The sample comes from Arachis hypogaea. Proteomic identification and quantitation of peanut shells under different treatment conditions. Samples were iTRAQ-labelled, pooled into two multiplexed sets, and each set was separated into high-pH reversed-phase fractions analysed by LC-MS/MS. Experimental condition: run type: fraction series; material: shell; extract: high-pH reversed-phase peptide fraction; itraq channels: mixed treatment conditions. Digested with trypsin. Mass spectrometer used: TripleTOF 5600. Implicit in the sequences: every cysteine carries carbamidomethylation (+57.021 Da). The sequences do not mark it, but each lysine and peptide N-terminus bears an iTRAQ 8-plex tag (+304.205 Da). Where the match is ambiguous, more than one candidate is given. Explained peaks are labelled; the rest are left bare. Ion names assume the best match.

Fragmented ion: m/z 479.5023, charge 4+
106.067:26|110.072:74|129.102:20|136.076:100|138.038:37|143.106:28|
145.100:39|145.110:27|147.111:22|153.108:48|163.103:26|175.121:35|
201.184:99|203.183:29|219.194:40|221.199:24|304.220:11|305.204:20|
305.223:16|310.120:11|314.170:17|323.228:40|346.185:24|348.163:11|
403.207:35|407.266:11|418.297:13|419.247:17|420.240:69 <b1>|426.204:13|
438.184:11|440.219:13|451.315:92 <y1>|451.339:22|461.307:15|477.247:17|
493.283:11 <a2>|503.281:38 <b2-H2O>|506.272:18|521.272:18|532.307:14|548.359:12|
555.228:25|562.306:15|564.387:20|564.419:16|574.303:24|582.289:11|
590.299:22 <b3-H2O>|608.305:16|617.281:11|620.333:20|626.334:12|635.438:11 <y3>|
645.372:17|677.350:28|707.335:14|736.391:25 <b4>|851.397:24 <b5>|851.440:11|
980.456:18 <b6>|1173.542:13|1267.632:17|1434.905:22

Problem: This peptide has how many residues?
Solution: 13 residues.

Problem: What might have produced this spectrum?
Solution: DTSQDEAGTAAIK (99%)